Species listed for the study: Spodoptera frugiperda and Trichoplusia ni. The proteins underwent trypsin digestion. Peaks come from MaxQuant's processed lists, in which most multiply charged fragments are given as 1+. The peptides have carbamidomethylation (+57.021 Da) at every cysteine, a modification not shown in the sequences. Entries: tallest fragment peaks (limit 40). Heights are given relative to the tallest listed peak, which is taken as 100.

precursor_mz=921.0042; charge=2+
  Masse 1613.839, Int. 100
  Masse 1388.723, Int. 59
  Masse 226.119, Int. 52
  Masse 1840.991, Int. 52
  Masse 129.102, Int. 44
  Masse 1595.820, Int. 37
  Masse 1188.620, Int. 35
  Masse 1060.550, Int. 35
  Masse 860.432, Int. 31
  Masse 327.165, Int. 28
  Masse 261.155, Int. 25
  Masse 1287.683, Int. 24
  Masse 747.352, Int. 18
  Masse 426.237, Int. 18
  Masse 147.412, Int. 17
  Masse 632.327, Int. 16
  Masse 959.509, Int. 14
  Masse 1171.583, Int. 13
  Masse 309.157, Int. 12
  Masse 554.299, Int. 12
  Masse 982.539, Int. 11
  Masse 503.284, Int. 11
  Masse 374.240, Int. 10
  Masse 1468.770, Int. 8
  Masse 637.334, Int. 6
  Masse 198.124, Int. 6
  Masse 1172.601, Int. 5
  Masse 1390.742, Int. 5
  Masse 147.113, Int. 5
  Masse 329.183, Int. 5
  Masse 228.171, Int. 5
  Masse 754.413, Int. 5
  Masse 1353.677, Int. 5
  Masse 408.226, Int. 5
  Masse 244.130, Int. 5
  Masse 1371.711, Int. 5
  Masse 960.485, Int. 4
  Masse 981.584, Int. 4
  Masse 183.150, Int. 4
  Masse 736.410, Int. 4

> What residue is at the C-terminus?
Lysine, written K.

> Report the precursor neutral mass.
Multiplying (m/z − 1.00728) by 2 gives a neutral mass of 1839.994 Da.

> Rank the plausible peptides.
KVPQTVQTVIDEELNK
Confidence: confident

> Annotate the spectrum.
129.10: y1-H2O+
147.11: y1+
198.12: internal PQ-CO
226.12: internal PQ
228.17: b2+
244.13: y2-NH3+
261.16: y2+
309.16: internal PQT-H2O
327.17: internal PQT
329.18: internal QTV
374.24: y3+
426.24: internal VPQT
503.28: y4+
632.33: y5+
747.35: y6+
860.43: y7+
959.51: y8+
981.58: b9+
1060.55: y9+
1171.58: y10-NH3+
1188.62: y10+
1287.68: y11+
1371.71: y12-NH3+
1388.72: y12+
1595.82: y14-H2O+
1613.84: y14+

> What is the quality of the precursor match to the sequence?
The mass error is -0.2 ppm, as the calculated m/z is 921.0044.

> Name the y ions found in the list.
y1, y2, y3, y4, y5, y6, y7, y8, y9, y10, y11, y12 and y14.